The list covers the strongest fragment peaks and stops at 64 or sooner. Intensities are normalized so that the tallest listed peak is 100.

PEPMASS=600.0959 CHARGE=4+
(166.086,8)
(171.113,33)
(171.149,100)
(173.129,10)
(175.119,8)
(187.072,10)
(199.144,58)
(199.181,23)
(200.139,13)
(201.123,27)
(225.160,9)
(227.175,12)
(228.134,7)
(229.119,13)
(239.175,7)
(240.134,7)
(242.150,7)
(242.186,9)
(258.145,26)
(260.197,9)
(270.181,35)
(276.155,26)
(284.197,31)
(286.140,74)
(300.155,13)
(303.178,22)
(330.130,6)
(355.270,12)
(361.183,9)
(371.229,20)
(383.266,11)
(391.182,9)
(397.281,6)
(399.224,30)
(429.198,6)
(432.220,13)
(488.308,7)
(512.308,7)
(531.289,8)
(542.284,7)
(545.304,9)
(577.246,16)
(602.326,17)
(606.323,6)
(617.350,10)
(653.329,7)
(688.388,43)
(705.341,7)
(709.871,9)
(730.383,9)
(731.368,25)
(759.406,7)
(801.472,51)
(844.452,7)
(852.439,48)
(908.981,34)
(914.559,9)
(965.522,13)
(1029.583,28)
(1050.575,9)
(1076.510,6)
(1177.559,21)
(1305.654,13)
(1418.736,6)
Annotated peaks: a2 (171.149); int(GEV) (286.140); b2 (199.144); y15^2 (852.439); int(VGL) (270.181); y16^2 (908.981); int(GLL) (284.197); int(LGEV) (399.224); y2 (276.155); y2-H2O (258.145); y10 (1177.559); int(ELK) (371.229); y5 (577.246); y17^2 (965.522); y11 (1305.654); int(LGE) (300.155); int(VGLL) (383.266); y12^2 (709.871); y19^2 (1050.575); y3 (391.182); y11^2 (653.329); y13^2 (759.406); y6 (705.341); int(GLLL) (397.281); y9 (1076.510); y12 (1418.736); y16^3 (606.323)
Likeliest peptide: VVVGLLLGEVIKTEELKADDEK (prob. 99%)
Modifications: none | Chemical formula: C107H185N25O36 | Monoisotopic mass: 2396.3414 Da | Mass error: +5.5 ppm | Cleavages seen: 14 of 21 | Protein: Trigger factor (tig, B6EHK2) | Position in protein: 344-365 | Species: Aliivibrio salmonicida | Order not shown by the fragments: G4-L5, G8-E9, E14-L16, A18-D19, E21-K22

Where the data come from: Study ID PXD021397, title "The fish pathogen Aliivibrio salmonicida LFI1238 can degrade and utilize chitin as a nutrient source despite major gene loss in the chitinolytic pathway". Material from Aliivibrio salmonicida LFI1238 was analysed. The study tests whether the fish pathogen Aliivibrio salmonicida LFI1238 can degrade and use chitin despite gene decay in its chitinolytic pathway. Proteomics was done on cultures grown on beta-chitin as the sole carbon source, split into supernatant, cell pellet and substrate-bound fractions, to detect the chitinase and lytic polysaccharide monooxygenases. Experimental condition: strain: LFI1238; medium: minimal medium with 1% beta-chitin as sole carbon source; time: mid-exponential phase. Digested with trypsin. Instrument: Q Exactive; fragmentation: HCD.